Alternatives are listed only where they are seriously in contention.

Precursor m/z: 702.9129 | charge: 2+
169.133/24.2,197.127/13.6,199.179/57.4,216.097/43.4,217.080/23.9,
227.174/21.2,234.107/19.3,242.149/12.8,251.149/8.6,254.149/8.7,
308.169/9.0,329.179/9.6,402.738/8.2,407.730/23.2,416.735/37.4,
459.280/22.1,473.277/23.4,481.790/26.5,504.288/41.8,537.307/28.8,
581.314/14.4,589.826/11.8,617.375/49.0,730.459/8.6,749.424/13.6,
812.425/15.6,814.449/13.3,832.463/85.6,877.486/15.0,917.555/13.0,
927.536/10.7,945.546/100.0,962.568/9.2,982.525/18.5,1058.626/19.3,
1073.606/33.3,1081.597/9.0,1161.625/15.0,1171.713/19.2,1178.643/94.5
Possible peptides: {"ILPVGIHISQLQS": "99%"}
Modified residues: none; Elemental formula: C64H109N17O18; Error: -1.7 ppm; Bonds covered: 7 of 12; Taxon: Arabidopsis thaliana; Residues the ladder does not order: G5-I6, I8-Q10, Q12-S13
Fragment assignments: 234.11 y_2; 812.43 y_7; 982.53 y_9; 1081.60 y_10; 1178.64 y_11; 589.83 y_11^2+; 227.17 b_2; 730.46 b_7; 1058.63 b_10; 1171.71 b_11; 216.10 y_2-H2O; 217.08 y_2-NH3; 329.18 y_3-H2O; 1161.63 y_11-NH3; 581.31 y_11-NH3^2+; 199.18 a_2; 254.15 int PVG; 308.17 int GIH; 504.29 int PVGIH; 617.38 int PVGIHI

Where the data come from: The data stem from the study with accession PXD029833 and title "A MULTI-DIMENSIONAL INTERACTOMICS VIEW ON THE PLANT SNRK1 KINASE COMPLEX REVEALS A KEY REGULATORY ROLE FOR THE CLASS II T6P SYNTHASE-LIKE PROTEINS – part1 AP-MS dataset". The biological source of the sample is Arabidopsis thaliana. The peptides result from digestion with trypsin.